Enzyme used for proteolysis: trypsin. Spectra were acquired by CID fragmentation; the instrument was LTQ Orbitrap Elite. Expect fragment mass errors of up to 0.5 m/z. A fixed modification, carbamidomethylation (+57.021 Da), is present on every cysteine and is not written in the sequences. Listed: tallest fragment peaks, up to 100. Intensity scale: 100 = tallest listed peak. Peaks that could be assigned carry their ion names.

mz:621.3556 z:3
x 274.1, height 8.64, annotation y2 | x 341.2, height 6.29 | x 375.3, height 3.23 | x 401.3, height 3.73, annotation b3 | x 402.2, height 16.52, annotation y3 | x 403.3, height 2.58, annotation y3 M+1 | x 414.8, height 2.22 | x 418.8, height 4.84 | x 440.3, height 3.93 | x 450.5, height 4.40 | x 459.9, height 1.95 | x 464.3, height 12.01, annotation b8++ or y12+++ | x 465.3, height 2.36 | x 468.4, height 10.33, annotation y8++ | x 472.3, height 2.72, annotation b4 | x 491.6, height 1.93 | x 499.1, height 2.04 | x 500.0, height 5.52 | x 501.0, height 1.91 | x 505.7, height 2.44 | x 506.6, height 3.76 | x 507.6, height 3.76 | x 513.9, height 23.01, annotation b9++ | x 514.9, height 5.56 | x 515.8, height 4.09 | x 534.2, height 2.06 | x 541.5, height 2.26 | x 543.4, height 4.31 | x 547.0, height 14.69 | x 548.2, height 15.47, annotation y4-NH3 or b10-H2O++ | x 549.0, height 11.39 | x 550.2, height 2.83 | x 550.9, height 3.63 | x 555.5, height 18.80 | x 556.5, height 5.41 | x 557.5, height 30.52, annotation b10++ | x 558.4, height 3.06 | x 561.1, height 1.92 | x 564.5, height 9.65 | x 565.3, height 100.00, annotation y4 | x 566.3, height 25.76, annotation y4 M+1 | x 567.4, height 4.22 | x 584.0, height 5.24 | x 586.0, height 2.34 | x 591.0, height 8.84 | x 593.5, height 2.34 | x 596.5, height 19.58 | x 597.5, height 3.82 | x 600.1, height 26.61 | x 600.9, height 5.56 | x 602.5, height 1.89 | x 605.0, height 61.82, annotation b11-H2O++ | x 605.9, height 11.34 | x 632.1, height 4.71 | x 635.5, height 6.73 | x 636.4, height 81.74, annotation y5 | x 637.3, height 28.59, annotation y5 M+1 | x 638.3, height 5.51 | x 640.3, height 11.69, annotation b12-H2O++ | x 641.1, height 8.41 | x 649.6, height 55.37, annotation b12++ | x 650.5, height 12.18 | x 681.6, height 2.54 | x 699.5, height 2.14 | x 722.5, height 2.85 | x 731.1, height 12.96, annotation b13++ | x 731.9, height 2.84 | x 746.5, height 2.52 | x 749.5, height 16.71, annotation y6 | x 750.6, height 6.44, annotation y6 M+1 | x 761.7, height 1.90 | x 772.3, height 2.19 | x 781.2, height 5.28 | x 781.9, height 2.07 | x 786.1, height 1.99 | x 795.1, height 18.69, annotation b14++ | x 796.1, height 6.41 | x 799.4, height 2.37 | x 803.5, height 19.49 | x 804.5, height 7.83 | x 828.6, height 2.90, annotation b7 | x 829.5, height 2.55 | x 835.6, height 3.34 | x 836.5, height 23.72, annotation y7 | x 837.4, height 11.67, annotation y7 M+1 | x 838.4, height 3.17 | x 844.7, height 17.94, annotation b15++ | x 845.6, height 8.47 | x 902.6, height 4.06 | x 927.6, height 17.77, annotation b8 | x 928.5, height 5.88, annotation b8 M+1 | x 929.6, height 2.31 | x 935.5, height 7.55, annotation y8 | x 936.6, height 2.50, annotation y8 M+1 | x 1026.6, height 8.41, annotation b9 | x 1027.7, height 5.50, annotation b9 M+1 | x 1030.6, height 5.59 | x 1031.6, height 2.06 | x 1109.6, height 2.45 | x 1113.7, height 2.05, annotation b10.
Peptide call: MK(+42.01)VAKDLVVSLAYQVR [toss-up]; else MKVAK(+42.01)DLVVSLAYQVR [long shot]
Observed mass: 1861.045 Da